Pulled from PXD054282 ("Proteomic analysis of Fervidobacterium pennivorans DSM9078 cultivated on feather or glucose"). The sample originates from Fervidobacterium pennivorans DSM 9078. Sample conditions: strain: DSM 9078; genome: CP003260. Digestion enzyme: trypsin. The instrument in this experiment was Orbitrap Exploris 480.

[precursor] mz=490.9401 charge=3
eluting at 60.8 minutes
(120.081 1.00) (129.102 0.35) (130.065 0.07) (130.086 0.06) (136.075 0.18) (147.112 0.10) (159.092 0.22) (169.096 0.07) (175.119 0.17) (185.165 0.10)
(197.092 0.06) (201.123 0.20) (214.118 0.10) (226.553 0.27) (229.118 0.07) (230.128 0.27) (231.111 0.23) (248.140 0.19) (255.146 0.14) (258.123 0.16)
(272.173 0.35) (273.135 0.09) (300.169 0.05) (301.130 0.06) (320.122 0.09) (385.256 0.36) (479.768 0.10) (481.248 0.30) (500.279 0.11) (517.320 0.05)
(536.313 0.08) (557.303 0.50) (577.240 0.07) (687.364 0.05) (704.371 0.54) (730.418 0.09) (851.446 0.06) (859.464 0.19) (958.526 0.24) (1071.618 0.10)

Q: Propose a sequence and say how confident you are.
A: VNWLVENVRVDK [secure, 99%]

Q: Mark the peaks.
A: y1-H2O (129.102), y1-NH3 (130.086), y1 (147.112), imm W (159.092), b2-NH3 (197.092), b2 (214.118), y8++ (479.768), y4-NH3 (500.279), y9++ (536.313), y6 (730.418), y7 (859.464), y8 (958.526), y9 (1071.618)

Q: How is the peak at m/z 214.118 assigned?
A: m/z 214.118, ion b2, the first 2 residues (VN), charge 1+.

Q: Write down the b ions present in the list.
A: b2.

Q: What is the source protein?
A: DNA-directed RNA polymerase subunit alpha (rpoA, H9UD69), residues 181 to 192.

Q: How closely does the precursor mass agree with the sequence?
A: We calculate m/z 490.9403, so the error is -0.4 ppm.